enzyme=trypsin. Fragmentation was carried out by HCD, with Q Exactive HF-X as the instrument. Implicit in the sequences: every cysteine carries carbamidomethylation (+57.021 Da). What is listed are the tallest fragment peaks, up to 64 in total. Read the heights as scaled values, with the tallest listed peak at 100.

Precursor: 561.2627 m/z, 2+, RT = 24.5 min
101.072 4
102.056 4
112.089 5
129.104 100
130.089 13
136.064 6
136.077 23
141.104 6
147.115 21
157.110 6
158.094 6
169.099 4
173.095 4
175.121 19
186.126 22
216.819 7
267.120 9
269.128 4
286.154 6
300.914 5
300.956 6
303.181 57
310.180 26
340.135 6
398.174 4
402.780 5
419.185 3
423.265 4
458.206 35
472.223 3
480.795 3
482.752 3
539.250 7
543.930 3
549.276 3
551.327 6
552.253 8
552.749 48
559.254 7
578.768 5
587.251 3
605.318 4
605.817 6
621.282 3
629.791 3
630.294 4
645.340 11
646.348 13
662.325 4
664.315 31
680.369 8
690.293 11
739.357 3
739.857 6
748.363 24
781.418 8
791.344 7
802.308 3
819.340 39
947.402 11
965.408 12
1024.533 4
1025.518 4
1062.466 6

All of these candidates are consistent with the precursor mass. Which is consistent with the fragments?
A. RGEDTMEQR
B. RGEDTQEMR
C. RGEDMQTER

Choice A (RGEDTMEQR).

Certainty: secure
Fragment ions: imm. Q (101.072), imm. E (102.056), imm. R-NH3 (112.089), y1-H2O (157.110), y1-NH3 (158.094), y1 (175.121), y2-NH3 (286.154), y2 (303.181), b4 (458.206), precursor-H2O++ (552.253), precursor-NH3++ (552.749), b5 (559.254), y5 (664.315), b6 (690.293), a7 (791.344), b7-NH3 (802.308), b7 (819.340), b8 (947.402), y8 (965.408)